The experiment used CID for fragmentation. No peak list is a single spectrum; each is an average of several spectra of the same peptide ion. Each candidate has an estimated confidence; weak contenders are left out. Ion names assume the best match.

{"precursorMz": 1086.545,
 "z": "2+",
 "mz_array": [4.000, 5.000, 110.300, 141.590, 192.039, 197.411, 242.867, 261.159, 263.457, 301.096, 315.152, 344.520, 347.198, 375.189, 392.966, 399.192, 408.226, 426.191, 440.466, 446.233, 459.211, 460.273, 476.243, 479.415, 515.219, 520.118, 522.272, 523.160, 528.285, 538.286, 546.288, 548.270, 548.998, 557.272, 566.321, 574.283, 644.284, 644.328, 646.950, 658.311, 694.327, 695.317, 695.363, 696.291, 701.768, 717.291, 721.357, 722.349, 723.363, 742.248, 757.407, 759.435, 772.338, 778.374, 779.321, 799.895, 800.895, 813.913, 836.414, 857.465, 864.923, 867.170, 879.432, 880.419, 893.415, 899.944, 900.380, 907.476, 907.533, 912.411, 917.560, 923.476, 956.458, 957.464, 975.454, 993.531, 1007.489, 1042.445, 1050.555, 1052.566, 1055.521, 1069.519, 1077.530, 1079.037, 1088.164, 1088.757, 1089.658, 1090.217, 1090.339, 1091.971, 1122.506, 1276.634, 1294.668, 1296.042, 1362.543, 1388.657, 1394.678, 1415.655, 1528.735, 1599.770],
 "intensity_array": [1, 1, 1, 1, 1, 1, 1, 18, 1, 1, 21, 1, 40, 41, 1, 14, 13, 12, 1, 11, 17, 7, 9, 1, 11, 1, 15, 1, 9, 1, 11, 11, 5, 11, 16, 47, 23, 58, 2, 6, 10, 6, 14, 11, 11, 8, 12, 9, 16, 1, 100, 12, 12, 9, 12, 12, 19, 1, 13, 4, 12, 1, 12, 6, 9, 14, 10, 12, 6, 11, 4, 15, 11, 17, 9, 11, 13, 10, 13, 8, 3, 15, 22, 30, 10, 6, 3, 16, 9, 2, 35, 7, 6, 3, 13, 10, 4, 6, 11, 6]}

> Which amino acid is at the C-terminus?
Arginine, i.e. R.

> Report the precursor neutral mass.
2171.075 Da, calculated as (m/z − 1.00728) × 2.

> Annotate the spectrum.
261.159 b2 | 347.198 y3 | 375.189 b3 | 446.233 b4 | 459.211 y4-NH3 | 476.243 y4 | 546.288 a6 | 557.272 b6-NH3 | 574.283 b6 | 644.328 y6 | 721.357 b7 | 722.349 b7 M+1 | 757.407 y7 | 778.374 b8 | 799.895 y16++ | 879.432 b9 | 956.458 y20++ | 993.531 y9 | 1007.489 b11 | 1050.555 y10 | 1077.530 p-H2O++ | 1122.506 b12 | 1276.634 y13-NH3 | 1394.678 y14 | 1415.655 b15 | 1528.735 b16

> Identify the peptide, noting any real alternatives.
FLNAGAFGTGADGHVLPAEATR
ID confidence: high, 99%